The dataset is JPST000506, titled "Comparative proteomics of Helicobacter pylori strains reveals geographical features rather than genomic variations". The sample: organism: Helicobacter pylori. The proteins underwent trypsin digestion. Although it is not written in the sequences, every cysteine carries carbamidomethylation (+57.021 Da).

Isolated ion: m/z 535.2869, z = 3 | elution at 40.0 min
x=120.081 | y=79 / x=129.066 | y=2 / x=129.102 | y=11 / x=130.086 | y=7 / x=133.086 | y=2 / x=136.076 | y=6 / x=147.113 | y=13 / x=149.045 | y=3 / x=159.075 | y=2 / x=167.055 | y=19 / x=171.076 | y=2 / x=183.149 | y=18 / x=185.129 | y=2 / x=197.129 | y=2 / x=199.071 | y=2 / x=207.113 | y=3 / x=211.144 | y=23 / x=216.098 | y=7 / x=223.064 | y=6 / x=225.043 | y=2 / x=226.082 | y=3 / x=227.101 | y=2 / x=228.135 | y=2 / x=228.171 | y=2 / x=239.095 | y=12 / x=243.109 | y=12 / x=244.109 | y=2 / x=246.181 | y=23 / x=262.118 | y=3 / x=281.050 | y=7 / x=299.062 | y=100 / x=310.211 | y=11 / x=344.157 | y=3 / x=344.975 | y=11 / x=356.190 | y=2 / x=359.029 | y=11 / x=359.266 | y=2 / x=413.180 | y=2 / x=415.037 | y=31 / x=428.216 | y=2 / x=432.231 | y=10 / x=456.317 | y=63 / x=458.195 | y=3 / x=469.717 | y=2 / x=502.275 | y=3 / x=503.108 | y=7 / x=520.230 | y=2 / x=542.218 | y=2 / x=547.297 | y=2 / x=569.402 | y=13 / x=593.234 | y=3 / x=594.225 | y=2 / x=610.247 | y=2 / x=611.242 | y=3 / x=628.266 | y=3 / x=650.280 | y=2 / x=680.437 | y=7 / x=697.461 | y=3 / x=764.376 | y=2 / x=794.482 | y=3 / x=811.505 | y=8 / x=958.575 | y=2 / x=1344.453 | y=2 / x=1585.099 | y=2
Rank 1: TNQNTSFNQIPIVK (confidence 0.99)
PTMs: none | Calculated mass: 1602.8366 Da | Share of listed intensity explained: 54% | Backbone bonds with an ion: 11 of 13 | Observed mass: 1602.839 Da | Order not shown by the fragments: T1-N2, T5-S6
Ion assignments: immonium F at 120.081; y1-H2O at 129.102; y1-NH3 at 130.086; y1 at 147.113; int IP-CO at 183.149; b2-NH3 at 199.071; int IP at 211.144; b2 at 216.098; y2-H2O at 228.171; int NQ at 243.109; y2 at 246.181; int FN at 262.118; int PIV at 310.211; b3 at 344.157; y3 at 359.266; y4 at 456.317; b4 at 458.195; b5-NH3 at 542.218; y5 at 569.402; b6-H2O at 628.266; y6-NH3 at 680.437; y6 at 697.461; y7-NH3 at 794.482; y7 at 811.505; y8 at 958.575